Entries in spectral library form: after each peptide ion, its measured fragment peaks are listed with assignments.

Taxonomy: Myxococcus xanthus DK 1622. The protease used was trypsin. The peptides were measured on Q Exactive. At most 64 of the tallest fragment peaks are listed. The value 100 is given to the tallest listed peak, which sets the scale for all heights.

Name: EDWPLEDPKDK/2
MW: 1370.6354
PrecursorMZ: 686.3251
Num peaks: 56
99.092 2
102.055 3 a1
104.053 2
110.072 1
120.081 2
129.102 10 y1-H2O
130.065 3
130.086 4 y1-NH3
132.081 3
136.076 3
147.112 5 y1
159.092 100 immonium W
170.060 2
175.119 3
183.149 8 int(PL-CO)
187.087 6
197.128 2
199.072 2
211.144 5 int(PL)
214.155 2
217.082 3 a2
226.155 6 int(PK)
227.067 5 b2-H2O
245.077 11 b2
249.160 2
262.139 8 y2
288.203 4
340.186 4 int(PLE)
341.182 5 int(DPK)
385.151 4
390.235 1 y3
395.136 5
397.213 2
413.143 3 b3-H2O
431.153 3 b3
455.214 11 int(PLED)
469.277 3 y4-H2O
471.251 11 y8++
487.288 39 y4
510.196 3 b4-H2O
555.774 4 y9-NH3++
564.292 4 y9++
602.314 5 y5
641.291 2 b5
713.346 2 y6-H2O
731.355 9 y6
777.368 3
795.393 3
829.397 2
844.441 9 y7
857.447 2
923.479 2 y8-H2O
941.494 48 y8
1001.497 2
1127.574 1 y9
1132.537 3
Est. probability: 99%